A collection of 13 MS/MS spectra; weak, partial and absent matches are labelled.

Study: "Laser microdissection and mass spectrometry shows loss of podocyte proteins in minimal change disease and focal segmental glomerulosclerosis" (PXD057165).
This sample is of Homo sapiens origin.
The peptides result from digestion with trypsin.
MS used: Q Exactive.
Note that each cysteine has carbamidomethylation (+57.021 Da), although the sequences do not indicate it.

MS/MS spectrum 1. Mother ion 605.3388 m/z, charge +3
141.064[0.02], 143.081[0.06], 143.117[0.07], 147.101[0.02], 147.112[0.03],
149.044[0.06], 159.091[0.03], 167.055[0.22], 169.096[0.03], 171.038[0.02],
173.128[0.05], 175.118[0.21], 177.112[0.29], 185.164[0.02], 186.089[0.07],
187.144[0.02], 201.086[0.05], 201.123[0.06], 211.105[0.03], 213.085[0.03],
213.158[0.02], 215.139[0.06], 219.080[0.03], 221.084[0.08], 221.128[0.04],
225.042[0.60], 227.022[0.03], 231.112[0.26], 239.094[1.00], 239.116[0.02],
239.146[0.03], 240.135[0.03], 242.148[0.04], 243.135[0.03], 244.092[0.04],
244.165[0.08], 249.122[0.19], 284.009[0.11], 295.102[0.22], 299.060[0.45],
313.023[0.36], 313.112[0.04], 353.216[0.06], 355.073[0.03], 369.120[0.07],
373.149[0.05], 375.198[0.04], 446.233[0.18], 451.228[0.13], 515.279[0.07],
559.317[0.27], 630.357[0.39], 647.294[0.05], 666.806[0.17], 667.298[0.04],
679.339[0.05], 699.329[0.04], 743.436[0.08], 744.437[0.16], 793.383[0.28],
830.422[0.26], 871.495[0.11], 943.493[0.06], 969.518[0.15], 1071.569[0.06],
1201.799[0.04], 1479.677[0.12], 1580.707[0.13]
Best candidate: SDIKN[+0.9840]GTILQLAISPSR
ID confidence: more likely than not
Identified fragments: y1 at 175.118, y4 at 446.233, y5 at 559.317, y6 at 630.357, b7-18 at 699.329, y7 at 743.436, b8 at 830.422, y8 at 871.495, b10 at 1071.569

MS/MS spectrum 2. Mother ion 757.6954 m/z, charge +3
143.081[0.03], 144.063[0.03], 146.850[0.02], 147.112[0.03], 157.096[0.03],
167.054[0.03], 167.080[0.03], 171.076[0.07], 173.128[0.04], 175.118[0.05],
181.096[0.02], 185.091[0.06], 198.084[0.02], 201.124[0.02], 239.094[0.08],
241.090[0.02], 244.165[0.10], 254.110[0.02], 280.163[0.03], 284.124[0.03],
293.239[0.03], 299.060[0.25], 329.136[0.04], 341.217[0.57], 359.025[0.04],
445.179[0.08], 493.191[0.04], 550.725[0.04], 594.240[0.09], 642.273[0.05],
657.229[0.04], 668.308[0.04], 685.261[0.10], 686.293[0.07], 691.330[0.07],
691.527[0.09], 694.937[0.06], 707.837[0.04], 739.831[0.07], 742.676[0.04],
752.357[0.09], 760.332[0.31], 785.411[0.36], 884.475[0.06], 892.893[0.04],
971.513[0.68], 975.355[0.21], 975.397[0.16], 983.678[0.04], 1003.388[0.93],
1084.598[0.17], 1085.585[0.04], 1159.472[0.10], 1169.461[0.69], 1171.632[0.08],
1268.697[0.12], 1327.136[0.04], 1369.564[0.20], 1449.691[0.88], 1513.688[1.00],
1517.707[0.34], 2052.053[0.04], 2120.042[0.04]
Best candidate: M[+15.9949]ET[-18.0106]THSFGNPSISVSTQQPPK
ID confidence: less likely
Could also be: M[+15.9949]ETT[-18.0106]HSFGNPSISVSTQQPPK (less likely); M[+15.9949]E[-18.0106]TTHSFGNPSISVSTQQPPK (less likely); M[+15.9949]ETTHS[-18.0106]FGNPSISVSTQQPPK (less likely)
From protein: Lipoma-preferred partner (LPP, Q93052)
Protein positions: 23-43
Organism: Homo sapiens
Identified fragments (first sequence): y1 at 147.112, T[-18.0106]T-28 internal at 157.096, T[-18.0106]T-18 internal at 167.080, SI-28 internal at 173.128, T[-18.0106]T internal at 185.091, SI internal at 201.124, y2 at 244.165, y3 at 341.217, b8^2+ at 445.179, b9-18^2+ at 493.191, b10^2+ at 550.725, b11^2+ at 594.240, b12-17^2+ at 642.273, b6 at 685.261, y7 at 785.411, y8 at 884.475, b17-18^2+ at 892.893, y9 at 971.513, a9 at 975.397, b9 at 1003.388, y10 at 1084.598, b11-18 at 1169.461, y11 at 1171.632, b13-18 at 1369.564

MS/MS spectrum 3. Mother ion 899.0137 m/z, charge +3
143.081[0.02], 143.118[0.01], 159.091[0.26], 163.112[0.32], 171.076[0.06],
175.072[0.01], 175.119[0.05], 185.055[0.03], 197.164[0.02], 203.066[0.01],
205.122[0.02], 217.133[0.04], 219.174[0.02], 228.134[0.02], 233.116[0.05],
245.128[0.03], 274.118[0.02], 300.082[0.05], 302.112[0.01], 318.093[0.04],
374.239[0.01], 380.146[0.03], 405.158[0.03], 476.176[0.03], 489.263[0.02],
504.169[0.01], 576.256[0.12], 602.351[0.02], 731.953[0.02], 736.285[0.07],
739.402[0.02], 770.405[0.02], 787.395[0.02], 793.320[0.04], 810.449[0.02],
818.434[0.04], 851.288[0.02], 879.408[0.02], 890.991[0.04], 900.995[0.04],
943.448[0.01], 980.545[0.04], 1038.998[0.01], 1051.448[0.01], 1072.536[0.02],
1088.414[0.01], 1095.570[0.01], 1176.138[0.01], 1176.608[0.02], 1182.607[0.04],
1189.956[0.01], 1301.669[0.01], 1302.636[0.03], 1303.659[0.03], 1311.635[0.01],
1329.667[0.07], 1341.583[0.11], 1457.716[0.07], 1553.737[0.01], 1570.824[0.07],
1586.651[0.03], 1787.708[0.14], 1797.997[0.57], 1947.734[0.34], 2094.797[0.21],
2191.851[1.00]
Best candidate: DSDWPFCSDEDWNYK[+14.0157]CPSGCR
ID confidence: more likely than not
Identified fragments: immonium W at 159.091, a2 at 175.072, y1 at 175.119, b2-18 at 185.055, b2 at 203.066, PF-28 internal at 217.133, PF internal at 245.128, DW-28 internal at 274.118, b3-18 at 300.082, DW internal at 302.112, b3 at 318.093, PFC internal at 405.158, a4 at 476.176, b4 at 504.169, y5 at 576.256, y6 at 736.285, y12^2+ at 793.320, y10 at 1341.583, y14 at 1787.708, y15 at 1947.734, y16 at 2094.797, y17 at 2191.851

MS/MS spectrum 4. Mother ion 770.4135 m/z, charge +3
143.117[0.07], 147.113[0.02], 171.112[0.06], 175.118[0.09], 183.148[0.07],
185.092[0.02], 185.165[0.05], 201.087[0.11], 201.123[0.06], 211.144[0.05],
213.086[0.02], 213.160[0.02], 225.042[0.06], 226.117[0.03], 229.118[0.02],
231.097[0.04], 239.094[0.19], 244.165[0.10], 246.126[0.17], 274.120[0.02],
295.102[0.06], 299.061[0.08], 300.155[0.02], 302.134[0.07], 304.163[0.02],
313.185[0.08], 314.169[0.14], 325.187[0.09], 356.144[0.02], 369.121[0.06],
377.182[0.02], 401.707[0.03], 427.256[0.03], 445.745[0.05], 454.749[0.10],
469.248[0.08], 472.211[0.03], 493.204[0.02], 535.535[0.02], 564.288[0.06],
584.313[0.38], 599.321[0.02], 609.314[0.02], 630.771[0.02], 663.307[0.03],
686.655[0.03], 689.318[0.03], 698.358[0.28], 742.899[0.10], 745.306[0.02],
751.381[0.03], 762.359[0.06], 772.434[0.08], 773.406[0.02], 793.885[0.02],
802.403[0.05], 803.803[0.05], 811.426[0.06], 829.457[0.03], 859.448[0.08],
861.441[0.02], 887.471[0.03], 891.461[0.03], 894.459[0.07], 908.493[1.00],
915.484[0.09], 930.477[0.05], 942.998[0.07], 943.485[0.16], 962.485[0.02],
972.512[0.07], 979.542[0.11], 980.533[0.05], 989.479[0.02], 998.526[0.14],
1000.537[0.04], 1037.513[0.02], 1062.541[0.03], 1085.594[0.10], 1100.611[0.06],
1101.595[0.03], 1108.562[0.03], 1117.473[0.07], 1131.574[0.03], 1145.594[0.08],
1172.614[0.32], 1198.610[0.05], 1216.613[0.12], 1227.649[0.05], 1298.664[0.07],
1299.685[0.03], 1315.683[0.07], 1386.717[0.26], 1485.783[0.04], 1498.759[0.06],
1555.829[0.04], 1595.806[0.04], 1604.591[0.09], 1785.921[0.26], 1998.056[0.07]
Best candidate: unknown

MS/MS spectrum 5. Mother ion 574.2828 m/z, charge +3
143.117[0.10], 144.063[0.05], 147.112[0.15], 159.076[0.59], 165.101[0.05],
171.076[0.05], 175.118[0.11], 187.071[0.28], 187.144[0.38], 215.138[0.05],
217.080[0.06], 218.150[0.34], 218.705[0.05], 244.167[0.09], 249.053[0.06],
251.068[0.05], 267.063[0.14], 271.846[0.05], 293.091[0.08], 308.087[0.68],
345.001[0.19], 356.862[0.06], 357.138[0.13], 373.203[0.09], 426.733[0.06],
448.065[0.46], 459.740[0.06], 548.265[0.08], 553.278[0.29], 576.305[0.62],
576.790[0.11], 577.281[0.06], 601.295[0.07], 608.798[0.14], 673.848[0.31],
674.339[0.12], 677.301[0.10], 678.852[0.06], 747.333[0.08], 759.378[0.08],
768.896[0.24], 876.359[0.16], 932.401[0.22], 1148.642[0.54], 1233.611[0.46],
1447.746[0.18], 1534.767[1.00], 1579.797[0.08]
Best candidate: DASTLQSQK[+14.0157]AEGTGDAK
ID confidence: more likely than not
Identified fragments: y1 at 147.112, a2 at 159.076, b2 at 187.071, TL-28 internal at 187.144, TL internal at 215.138, y2 at 218.150, b4-18 at 357.138, y6 at 548.265, y11^2+ at 553.278, y12-17^2+ at 608.798, y13^2+ at 673.848, y7 at 677.301, y15-17^2+ at 759.378, y12 at 1233.611, y14 at 1447.746, y15 at 1534.767

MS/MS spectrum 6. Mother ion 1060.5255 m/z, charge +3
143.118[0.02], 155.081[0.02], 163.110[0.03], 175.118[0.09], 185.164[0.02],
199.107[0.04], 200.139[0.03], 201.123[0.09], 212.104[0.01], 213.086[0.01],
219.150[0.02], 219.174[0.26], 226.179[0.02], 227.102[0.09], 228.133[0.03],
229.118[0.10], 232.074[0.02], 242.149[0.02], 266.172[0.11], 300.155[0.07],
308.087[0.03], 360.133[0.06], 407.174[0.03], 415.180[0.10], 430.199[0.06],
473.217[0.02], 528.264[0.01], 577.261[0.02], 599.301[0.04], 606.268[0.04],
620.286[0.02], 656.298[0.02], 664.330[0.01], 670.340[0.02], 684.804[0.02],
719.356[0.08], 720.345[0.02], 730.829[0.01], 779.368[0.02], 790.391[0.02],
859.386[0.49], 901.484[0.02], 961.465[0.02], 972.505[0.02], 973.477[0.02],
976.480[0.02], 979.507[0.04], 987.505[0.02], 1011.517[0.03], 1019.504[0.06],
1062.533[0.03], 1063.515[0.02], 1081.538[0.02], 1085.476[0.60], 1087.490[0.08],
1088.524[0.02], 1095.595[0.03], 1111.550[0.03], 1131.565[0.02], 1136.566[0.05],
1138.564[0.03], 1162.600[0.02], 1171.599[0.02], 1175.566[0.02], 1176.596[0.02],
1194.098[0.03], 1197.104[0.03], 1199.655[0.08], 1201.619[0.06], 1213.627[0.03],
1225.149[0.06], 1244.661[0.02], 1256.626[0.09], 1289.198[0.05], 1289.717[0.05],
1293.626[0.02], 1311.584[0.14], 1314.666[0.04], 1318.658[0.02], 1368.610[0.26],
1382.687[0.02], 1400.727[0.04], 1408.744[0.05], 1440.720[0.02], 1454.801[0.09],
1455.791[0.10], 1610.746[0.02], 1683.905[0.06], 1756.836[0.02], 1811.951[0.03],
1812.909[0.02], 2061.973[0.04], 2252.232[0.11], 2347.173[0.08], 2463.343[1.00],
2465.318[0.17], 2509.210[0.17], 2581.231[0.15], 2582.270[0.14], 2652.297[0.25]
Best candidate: DLADLAAYTALK[+14.0157]FYLQGPEPEPGQGTEDR
ID confidence: more likely than not
Identified fragments: y1 at 175.118, a2 at 201.123, b2 at 229.118, b3 at 300.155, b4 at 415.180, y8^2+ at 430.199, b5 at 528.264, y5 at 577.261, b6 at 599.301, y12^2+ at 656.298, b7 at 670.340, y13^2+ at 684.804, y8 at 859.386, y10 at 1085.476, b24-17^2+ at 1293.626, y12 at 1311.584, y13 at 1368.610, y26^2+ at 1440.720, b15 at 1683.905, b16 at 1811.951, y18 at 2061.973, y21 at 2347.173, y23 at 2581.231, y24 at 2652.297

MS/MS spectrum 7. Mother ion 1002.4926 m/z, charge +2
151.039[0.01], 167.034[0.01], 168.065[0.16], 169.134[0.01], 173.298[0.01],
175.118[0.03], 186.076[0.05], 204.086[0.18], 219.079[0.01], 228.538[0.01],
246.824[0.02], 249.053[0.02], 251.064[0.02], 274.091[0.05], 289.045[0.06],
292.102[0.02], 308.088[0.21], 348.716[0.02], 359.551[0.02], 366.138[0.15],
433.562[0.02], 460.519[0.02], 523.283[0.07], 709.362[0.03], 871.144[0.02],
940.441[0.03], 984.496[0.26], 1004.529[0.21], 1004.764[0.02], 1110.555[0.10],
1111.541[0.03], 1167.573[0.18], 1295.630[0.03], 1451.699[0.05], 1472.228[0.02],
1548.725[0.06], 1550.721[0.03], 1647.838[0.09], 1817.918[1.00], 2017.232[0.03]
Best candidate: GEP[+15.9949]GPVGVQGPP[+15.9949]GPAGEEGKR
ID confidence: less likely
Identified fragments: y1 at 175.118, P[+15.9949]GPVGV internal at 523.283, b8 at 709.362, y11 at 1110.555, y12 at 1167.573, y13 at 1295.630, y15 at 1451.699, y17 at 1647.838, y19 at 1817.918

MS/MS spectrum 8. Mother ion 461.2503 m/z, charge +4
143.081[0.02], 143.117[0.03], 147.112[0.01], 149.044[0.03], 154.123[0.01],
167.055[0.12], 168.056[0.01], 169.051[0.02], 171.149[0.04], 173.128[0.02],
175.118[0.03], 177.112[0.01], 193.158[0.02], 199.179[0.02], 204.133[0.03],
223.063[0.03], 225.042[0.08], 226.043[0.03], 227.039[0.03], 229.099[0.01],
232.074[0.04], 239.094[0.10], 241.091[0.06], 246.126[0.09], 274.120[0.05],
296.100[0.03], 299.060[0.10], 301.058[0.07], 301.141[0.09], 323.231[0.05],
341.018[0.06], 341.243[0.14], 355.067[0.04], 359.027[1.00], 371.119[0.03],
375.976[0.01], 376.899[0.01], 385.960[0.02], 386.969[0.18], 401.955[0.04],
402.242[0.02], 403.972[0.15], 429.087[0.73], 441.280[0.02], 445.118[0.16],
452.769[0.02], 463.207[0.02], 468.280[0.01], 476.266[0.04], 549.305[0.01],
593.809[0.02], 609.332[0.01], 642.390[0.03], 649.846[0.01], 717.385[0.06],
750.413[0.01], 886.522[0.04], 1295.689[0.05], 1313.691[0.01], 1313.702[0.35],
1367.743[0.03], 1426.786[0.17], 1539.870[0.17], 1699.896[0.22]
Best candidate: AACLLPK[+14.0157]LDELRDEGK
ID confidence: less likely
Could also be: AACLLPKLDE[+14.0157]LRDEGK (less likely); AACLLPKLD[+14.0157]ELRDEGK (less likely)
Identified fragments (first sequence): b2 at 143.081, y1 at 147.112, y2 at 204.133, PK[+14.0157]LD internal at 468.280, y12^3+ at 476.266, y6 at 717.385, y11-18 at 1295.689, y11 at 1313.702, y12 at 1426.786, y13 at 1539.870, y14 at 1699.896

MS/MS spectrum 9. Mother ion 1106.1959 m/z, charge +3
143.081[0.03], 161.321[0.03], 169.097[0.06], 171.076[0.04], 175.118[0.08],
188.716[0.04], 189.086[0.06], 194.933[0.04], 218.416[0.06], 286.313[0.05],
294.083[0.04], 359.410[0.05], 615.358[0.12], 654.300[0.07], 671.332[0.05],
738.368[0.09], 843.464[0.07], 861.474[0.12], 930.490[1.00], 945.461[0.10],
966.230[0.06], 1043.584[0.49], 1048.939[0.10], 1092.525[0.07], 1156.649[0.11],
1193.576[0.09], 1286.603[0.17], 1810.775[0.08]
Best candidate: TSSGSDTDIYSFHSATEQEDLLSDIQQAIR as its M+2 isotope
ID confidence: about even
Identified fragments: b2-18 at 171.076, y1 at 175.118, b2 at 189.086, y5 at 615.358, y7 at 843.464, y8 at 930.490, y9 at 1043.584, y19-17^2+ at 1092.525, y10 at 1156.649

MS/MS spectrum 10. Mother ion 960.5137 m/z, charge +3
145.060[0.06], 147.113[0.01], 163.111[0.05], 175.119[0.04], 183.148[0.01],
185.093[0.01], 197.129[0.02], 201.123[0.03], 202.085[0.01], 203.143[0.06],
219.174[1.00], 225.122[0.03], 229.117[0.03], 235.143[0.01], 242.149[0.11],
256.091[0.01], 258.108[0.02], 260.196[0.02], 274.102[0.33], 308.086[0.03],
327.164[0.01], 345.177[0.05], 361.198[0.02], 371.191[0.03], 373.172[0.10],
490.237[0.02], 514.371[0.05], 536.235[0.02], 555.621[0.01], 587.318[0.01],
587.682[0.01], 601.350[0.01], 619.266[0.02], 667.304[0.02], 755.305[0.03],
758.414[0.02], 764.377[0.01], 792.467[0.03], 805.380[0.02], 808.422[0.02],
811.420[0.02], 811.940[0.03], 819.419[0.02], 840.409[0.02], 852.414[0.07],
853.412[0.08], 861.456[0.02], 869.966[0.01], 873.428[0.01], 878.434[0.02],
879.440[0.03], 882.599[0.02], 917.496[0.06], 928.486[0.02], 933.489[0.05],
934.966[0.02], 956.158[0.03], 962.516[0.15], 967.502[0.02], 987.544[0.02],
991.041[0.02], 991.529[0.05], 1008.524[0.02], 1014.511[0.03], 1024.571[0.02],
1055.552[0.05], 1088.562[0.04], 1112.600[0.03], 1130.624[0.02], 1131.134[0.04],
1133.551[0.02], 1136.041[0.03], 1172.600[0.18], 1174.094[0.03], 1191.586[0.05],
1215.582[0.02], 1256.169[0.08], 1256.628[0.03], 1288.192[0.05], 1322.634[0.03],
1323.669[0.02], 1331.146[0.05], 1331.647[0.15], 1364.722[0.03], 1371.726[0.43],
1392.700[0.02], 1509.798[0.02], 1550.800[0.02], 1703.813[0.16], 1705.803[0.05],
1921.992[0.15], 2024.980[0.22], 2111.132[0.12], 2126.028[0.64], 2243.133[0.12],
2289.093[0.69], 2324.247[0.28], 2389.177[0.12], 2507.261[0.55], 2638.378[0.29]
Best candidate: LQEGQTLEFLVASVPK[+14.0157]AM[+15.9949]DYDLLLR
ID confidence: less likely
Could also be: LQEGQTLEFLVASVPKAM[+15.9949]D[+14.0157]YDLLLR (less likely)
Identified fragments (first sequence): y1 at 175.119, b2-17 at 225.122, b2 at 242.149, b3 at 371.191, y4 at 514.371, y6 at 792.467, y14^2+ at 811.420, y16^2+ at 917.496, y17^2+ at 991.041, y18^2+ at 1055.552, y11 at 1364.722, y13 at 1550.800, y20 at 2324.247, y23 at 2638.378

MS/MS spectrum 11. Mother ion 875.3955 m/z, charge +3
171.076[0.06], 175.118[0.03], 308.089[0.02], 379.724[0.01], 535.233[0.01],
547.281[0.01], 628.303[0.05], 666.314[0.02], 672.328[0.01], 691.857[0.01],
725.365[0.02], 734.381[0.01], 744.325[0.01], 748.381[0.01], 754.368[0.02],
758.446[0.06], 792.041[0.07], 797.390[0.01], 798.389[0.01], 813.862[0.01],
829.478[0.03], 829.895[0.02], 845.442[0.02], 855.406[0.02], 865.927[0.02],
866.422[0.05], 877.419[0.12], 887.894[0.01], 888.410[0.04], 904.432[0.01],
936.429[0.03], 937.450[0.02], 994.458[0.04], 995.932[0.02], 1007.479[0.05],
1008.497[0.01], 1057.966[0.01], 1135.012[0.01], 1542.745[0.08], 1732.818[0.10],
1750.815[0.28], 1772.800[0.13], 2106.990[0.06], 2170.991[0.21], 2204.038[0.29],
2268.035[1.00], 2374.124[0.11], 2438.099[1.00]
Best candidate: unidentified

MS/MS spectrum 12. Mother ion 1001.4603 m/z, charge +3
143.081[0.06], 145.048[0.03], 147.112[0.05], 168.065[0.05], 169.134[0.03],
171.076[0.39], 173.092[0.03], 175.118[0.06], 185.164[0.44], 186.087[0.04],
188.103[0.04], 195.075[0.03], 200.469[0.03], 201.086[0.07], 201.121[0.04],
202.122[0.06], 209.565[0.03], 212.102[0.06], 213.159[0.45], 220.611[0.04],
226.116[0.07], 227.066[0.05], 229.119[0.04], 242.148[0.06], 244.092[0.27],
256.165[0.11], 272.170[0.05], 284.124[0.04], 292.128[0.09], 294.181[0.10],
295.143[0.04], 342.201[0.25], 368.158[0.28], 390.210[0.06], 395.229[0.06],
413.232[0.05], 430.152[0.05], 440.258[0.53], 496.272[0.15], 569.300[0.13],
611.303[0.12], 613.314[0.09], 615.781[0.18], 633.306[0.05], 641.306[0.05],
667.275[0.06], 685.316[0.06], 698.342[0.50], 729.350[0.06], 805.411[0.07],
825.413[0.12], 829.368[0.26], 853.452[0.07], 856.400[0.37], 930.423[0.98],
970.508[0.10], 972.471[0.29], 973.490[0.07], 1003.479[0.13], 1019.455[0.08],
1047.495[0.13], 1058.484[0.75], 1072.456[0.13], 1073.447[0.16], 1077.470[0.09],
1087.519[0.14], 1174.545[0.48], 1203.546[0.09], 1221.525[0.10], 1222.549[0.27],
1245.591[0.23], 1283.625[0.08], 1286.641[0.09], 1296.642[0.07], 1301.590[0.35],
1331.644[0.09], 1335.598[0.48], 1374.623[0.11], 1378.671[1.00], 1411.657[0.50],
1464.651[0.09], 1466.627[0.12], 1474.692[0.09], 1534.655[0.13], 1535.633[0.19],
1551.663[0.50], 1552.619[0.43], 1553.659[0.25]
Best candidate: DQGEVGVEEEPFALGAEASN[+0.9840]FQQEPAPR
ID confidence: more likely than not
Could also be: DQGEVGVEEEPFALGAEASNFQQ[+0.9840]EPAPR (less likely)
From protein: Synaptopodin (SYNPO, Q8N3V7)
Protein positions: 654-681
Organism: Homo sapiens
Identified fragments (first sequence): y1 at 175.118, b2-17 at 227.066, b2 at 244.092, y2 at 272.170, b4 at 430.152, y4 at 440.258, y5 at 569.300, b7 at 685.316, y7 at 825.413, y8 at 972.471, b10 at 1072.456, y9 at 1087.519, y10 at 1174.545, y11 at 1245.591, y12 at 1374.623

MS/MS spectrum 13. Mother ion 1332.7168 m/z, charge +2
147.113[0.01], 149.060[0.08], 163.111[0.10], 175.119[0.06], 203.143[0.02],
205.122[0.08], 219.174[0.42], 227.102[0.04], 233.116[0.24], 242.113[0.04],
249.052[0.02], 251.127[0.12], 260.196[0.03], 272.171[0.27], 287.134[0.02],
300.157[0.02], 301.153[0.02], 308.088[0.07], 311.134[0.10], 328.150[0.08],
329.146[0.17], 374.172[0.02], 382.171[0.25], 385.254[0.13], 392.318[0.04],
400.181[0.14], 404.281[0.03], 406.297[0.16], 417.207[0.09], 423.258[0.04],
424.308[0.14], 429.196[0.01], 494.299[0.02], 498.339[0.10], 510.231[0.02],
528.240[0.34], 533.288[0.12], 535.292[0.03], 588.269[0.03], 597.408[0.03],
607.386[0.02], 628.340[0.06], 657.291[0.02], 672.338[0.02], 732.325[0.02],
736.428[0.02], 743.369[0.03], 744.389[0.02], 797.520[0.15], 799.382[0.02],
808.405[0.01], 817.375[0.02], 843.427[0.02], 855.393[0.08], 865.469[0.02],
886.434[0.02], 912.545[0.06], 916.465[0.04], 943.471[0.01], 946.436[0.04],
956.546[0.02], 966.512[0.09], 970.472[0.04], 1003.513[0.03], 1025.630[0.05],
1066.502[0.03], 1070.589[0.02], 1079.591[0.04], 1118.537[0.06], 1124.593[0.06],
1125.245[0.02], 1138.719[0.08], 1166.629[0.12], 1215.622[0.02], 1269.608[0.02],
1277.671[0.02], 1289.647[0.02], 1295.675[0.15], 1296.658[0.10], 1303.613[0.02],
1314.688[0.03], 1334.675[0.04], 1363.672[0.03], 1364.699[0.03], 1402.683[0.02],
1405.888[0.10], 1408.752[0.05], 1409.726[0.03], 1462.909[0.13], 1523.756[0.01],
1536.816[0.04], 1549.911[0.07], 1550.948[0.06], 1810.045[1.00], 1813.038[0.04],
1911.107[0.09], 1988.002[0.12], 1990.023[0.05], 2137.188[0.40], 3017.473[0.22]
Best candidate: [+26.0157]-TGGSAQPETPYSGPGLLIDSLVLLPR
ID confidence: highly likely
From protein: Laminin subunit beta-2 (LAMB2, P55268)
Protein positions: 698-723
Organism: Homo sapiens
Residues whose order the peaks leave open: T1-G3, P7-E8, P10-Y11, P14-L16, S20-L21
Identified fragments: y1 at 175.119, PE internal at 227.102, b3 at 242.113, y2 at 272.171, SAQ internal at 287.134, a4 at 301.153, b4-18 at 311.134, PET internal at 328.150, b4 at 329.146, b5-18 at 382.171, y3 at 385.254, b5 at 400.181, y4 at 498.339, b6-18 at 510.231, b6 at 528.240, PETPY internal at 588.269, y5 at 597.408, y7 at 797.520, b9 at 855.393, y8 at 912.545, y9 at 1025.630, y10 at 1138.719, y13 at 1405.888, y14 at 1462.909, y15 at 1549.911, y17 at 1810.045, y18 at 1911.107, y20 at 2137.188